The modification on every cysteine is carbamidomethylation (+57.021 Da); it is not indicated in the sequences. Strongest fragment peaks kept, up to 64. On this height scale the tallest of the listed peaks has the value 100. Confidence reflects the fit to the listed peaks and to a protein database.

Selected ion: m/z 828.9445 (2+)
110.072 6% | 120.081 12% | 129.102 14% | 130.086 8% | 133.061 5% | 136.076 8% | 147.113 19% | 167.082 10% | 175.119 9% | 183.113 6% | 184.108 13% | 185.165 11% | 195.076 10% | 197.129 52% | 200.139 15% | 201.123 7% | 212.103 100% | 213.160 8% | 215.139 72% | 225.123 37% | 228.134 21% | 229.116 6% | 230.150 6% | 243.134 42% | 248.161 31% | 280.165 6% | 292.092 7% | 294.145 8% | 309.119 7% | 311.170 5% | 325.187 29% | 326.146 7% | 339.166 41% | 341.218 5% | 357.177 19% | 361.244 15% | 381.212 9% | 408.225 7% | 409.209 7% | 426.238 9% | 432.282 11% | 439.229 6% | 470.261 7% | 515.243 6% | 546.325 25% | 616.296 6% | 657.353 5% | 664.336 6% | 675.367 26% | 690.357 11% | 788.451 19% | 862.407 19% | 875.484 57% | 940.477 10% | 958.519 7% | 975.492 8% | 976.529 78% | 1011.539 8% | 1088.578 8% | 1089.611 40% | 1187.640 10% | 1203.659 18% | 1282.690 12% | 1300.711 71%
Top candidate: ELNPNLTSLENALTK
Assignment confidence: almost certain
Modifications: none
Chemical formula: C71H121N19O26
Matched intensity: 75%
Bonds covered: 13 of 14
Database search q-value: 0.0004
Neutral mass: 1655.874 Da
Marked peaks: {"129.102": "y1-H2O", "130.086": "y1-NH3", "147.113": "y1", "183.113": "internal SL-H2O", "184.108": "internal NP-CO", "200.139": "internal LN-CO", "201.123": "internal SL", "212.103": "internal NP", "215.139": "a2", "225.123": "b2-H2O", "228.134": "internal LN", "230.150": "y2-H2O", "243.134": "b2", "248.161": "y2", "325.187": "internal LNP", "326.146": "internal NPN", "339.166": "b3-H2O", "357.177": "b3", "361.244": "y3", "426.238": "internal PNLT", "432.282": "y4", "439.229": "internal LNPN", "546.325": "y5", "657.353": "y6-H2O", "664.336": "b6-NH3", "675.367": "y6", "788.451": "y7", "875.484": "y8", "958.519": "y9-H2O", "976.529": "y9", "1089.611": "y10", "1203.659": "y11", "1282.690": "y12-H2O", "1300.711": "y12"}

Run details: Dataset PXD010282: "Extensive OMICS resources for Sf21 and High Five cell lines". Species listed for the study: Spodoptera frugiperda and Trichoplusia ni. Experimental condition: strain: Sf21; material: cells; extract: tryptic peptides, high pH reversed-phase prefractionated; method: MaxQuant Andromeda peak list, HCD FTMS. Protease for the digest: trypsin. The software merged each recognised isotope cluster into one peak at charge 1.